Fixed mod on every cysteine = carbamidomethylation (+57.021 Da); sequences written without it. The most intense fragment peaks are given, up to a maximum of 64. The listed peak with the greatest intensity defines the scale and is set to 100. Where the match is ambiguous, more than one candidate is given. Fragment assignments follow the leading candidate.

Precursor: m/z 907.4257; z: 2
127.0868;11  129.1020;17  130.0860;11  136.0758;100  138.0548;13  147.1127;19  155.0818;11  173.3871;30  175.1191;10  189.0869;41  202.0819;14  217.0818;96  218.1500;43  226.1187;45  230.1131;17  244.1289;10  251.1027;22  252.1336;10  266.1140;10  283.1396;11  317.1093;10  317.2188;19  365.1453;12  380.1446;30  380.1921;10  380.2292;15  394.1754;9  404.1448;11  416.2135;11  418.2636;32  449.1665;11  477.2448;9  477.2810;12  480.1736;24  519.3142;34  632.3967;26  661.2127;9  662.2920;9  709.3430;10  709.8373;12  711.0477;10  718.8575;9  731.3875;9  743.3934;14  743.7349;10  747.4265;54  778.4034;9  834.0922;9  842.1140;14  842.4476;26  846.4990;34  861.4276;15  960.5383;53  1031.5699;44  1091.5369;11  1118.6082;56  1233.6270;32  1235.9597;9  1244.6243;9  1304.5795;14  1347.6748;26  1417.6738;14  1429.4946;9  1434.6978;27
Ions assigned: 147.1127 -> y1 +K, 218.1500 -> y2 +A, 317.2188 -> y3 +V, 418.2636 -> y4 +T, 519.3142 -> y5 +T, 632.3967 -> y6 +L, 747.4265 -> y7 +D, 846.4990 -> y8 +V, 960.5383 -> y9 +N, 1031.5699 -> y10 +A, 1118.6082 -> y11 +S, 1233.6270 -> y12 +D, 1347.6748 -> y13 +N, 1434.6978 -> y14 +S, 217.0818 -> b2 +SE, 380.1446 -> b3 +Y, 129.1020 -> y1-H2O, 130.0860 -> y1-NH3, 1417.6738 -> y14-NH3, 709.3430 -> y14-NH3++, 449.1665 -> b4-H2O, 189.0869 -> a2, 202.0819 -> SN internal, 251.1027 -> YS internal, 317.1093 -> SND internal, 365.1453 -> YSN internal, 480.1736 -> YSND internal, 136.0758 -> imm(Y)
Putative IDs:
1. SEYSNDSANVDLTTVAK | 99%
Modified residues: none
Formula: C75H120N20O32
Bond coverage: 15 of 16
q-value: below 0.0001
Precursor neutral mass: 1812.837 Da

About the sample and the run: Experimental condition: organism: human gut microbiota; material: fecal microbes (stool). Protein digestion was performed with trypsin. Spectra from Orbitrap Fusion, fragmentation method HCD.